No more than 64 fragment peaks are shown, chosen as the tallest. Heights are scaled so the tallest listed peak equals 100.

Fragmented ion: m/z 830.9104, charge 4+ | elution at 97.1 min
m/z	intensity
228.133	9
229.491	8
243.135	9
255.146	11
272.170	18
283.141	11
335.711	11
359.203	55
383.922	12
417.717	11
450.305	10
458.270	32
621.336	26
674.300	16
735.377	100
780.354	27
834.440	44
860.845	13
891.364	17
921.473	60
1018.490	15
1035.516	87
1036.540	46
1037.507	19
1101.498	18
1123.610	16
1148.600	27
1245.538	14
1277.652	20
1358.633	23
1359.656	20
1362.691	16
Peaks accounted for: y_2 +PR 272.170, y_3 +S 359.203, y_4 +V 458.270, y_5 +Y 621.336, y_6 +N 735.377, y_7 +V 834.440, y_8 +S 921.473, y_9 +N 1035.516, y_10 +I 1148.600, y_11 +E 1277.652, b_8 891.364, b_10 +PL 1101.498, b_12 +GS 1245.538, b_13 +L 1358.633, b_15^2 +NS 780.354, y_2-NH3 255.146, y_9-NH3 1018.490, b_10-CH4SO 1037.507, int. LN 228.133, int. EI 243.135
Candidates:
  AAEYM[Oxidation]THAPLGSLNSVGGVATEINSVNYVSPR (confidence 0.90)
Formula: C143H226N40O49S
Backbone bonds with an ion: 15 of 31
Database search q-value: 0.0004
Residues whose order the peaks leave open: A1-A8, P9-L10, G11-S12, N14-S15, V16-T21, P31-R32

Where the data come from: Digestion enzyme: trypsin. MS/MS on Q Exactive, fragmentation by HCD.